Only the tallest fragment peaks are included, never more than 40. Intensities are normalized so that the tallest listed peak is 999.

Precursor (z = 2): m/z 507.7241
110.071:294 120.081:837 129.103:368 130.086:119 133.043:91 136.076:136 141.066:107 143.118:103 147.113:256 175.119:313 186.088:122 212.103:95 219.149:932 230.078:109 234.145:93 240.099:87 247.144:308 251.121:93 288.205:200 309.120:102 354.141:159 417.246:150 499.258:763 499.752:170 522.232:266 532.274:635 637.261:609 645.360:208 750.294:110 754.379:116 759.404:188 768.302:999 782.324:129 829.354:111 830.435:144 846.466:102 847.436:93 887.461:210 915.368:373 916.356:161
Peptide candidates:
  VFMN(deam)C(cam)QSK (prob. 99%)
PTMs: deamidation on N4 and carbamidomethylation on C5; Molecular formula: C42H67N11O14S2; Precursor mass error: +2.6 ppm; Intensity explained: 51%; Bonds covered: 6 of 7; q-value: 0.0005; Species: Mus musculus
Ion assignments:
110.071 294 n/a
120.081 837 F immonium
129.103 368 y1-H2O
130.086 119 y1-NH3
133.043 91 C(cam) immonium
136.076 136 n/a
141.066 107 n/a
143.118 103 n/a
147.113 256 y1
175.119 313 n/a
186.088 122 n/a
212.103 95 n/a
219.149 932 a2
230.078 109 n/a
234.145 93 y2
240.099 87 n/a
247.144 308 b2
251.121 93 n/a
288.205 200 n/a
309.120 102 n/a
354.141 159 n/a
417.246 150 n/a
499.258 763 n/a
499.752 170 n/a
522.232 266 y4
532.274 635 n/a
637.261 609 y5
645.360 208 n/a
750.294 110 y6-H2O
754.379 116 n/a
759.404 188 n/a
768.302 999 y6
782.324 129 n/a
829.354 111 n/a
830.435 144 n/a
846.466 102 n/a
847.436 93 n/a
887.461 210 n/a
915.368 373 y7
916.356 161 n/a

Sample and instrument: Taxonomy: Mus musculus. Recorded for this sample: material: primary myoblasts; genotype: floxed control (Tnf flox); time: 2 days differentiation; extract: cytoplasmic protein fraction. The digest was prepared with trypsin. Precursors were fragmented using HCD; instrument: Orbitrap Exploris 480.